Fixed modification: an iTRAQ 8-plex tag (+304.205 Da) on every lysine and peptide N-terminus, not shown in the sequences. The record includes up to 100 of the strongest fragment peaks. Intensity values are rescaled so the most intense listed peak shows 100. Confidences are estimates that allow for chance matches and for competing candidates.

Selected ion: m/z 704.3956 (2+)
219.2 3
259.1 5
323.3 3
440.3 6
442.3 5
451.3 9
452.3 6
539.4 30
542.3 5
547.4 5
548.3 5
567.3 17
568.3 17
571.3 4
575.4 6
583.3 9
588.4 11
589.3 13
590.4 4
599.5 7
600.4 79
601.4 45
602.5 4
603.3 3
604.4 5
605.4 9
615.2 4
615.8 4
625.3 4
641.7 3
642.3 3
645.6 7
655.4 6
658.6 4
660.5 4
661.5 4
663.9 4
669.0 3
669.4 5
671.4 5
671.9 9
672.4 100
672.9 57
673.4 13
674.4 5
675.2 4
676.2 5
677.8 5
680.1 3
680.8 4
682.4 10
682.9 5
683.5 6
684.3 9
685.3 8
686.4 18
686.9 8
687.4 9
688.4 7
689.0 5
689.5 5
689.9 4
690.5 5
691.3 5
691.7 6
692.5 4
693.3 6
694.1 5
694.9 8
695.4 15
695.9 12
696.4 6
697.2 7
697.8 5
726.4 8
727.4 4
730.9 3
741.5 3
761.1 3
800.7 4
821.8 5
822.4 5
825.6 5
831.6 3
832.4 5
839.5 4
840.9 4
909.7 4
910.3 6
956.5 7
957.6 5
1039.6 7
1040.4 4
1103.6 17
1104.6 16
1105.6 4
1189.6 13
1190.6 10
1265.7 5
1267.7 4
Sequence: M[Oxidation]MVAGFK, probability 90%
Mods: oxidation on M1
Molecular formula: C49[13C]14H106N14[15N]2O15S2
Cleavages seen: 5 of 6
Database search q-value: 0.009
From protein: Heterogeneous nuclear ribonucleoprotein U (Hnrnpu, Q6IMY8)
Measured neutral mass: 1406.777 Da
Peaks accounted for: 451.3 -> y1; 583.3 -> b2; 655.4 -> y3; 682.4 -> b3; 695.4 -> prec-18(2+); 726.4 -> y4; 727.4 -> y4 M+1; 825.6 -> y5; 956.5 -> y6

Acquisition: Sampled organism(s): Rattus norvegicus. Digestion enzyme: trypsin. Data were collected with CID fragmentation on Orbitrap Fusion. Fragment m/z values are accurate only to about 0.5.